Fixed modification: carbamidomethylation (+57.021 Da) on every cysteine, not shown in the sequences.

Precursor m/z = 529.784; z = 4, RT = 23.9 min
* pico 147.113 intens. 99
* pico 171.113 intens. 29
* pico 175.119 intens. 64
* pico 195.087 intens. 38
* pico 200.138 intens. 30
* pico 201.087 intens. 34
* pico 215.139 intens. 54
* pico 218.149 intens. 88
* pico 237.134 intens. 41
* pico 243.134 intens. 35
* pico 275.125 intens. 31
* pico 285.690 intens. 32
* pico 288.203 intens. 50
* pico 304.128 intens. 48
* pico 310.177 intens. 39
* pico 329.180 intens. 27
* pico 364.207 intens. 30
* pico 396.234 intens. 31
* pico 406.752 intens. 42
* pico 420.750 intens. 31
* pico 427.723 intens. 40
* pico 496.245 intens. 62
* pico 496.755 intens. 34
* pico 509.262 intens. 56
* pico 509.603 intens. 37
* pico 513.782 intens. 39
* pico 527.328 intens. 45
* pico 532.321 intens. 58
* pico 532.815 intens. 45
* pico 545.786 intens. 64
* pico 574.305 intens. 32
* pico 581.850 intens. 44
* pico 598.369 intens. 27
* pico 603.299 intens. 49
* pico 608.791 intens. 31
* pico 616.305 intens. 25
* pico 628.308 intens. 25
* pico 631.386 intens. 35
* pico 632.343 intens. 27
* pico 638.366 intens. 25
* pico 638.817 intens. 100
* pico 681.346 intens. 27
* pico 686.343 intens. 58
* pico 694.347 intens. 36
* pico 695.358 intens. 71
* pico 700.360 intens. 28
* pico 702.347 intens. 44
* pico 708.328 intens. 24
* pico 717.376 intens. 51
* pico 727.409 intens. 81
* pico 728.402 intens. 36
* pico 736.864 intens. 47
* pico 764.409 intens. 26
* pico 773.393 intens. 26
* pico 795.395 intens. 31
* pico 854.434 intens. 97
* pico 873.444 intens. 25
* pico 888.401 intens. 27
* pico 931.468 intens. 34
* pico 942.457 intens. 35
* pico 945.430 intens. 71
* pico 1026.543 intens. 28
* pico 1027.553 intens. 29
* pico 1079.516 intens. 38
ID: RKLEAELADVHHQLEEAK
Assignment confidence: 0.99
Explained intensity: 47%
Bonds covered: 12 of 17
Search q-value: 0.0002
Neutral mass: 2115.107 Da
Stretches of unproven order: R1-E4, L14-E16
Peak assignments:
147.113	y1 +K
218.149	y2 +A
717.376	y6
854.434	y7 +H
427.723	y7^2
496.245	y8^2 +H
545.786	y9^2 +V
603.299	y10^2 +D
638.817	y11^2 +A
695.358	y12^2 +L
795.395	y14^2 +AE
527.328	b4
598.369	b5 +A
727.409	b6 +E
364.207	b6^2
420.750	b7^2 +L
513.782	b9^2 +AD
764.409	b13^2
200.138	y2-H2O
329.180	y3-H2O
201.087	internal EA
215.139	internal LE-CO
237.134	internal VH
243.134	internal LE
275.125	internal HH

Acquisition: Species of origin: Pocillopora acuta. Recorded for this sample: material: whole larvae (pool of 10); time: stage 4 settler. Protease: trypsin. Fragmentation was carried out by HCD, with Q Exactive HF as the instrument.